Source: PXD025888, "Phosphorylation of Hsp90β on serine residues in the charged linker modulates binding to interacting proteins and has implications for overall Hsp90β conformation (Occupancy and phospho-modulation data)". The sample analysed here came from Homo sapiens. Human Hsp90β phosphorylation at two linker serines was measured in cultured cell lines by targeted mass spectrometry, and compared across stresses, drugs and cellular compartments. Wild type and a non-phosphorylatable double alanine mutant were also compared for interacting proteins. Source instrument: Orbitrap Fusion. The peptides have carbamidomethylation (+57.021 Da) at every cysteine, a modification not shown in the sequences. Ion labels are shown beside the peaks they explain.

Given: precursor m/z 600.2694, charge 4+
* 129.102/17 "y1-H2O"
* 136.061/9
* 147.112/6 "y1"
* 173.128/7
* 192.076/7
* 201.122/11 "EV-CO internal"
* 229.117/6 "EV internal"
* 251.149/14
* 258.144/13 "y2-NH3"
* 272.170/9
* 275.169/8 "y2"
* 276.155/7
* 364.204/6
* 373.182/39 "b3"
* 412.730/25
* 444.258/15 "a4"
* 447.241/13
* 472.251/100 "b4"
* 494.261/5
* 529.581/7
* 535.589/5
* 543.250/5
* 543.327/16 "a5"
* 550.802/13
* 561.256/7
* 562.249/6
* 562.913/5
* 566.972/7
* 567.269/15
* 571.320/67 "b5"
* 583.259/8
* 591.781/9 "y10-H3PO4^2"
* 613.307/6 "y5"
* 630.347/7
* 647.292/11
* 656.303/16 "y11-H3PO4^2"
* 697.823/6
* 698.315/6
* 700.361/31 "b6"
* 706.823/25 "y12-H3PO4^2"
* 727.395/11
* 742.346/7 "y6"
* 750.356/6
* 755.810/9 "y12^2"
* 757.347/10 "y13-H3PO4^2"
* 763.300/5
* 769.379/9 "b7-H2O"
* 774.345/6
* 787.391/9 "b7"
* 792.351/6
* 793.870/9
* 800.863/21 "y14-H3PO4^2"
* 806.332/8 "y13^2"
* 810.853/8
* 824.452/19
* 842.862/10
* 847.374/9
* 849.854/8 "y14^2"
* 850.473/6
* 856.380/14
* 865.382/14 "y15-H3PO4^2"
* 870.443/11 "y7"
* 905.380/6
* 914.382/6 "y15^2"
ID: RSEVVESTTES[Phospho]QDKENSHQK
Confidence in the match: 95%
Explained intensity: 60%; Bonds covered: 11 of 19; Source protein: Telomere-associated protein RIF1 (RIF1, Q5UIP0); Residues: 1421-1440; Residues the ladder does not order: R1-E3, T9-D13, N16-H18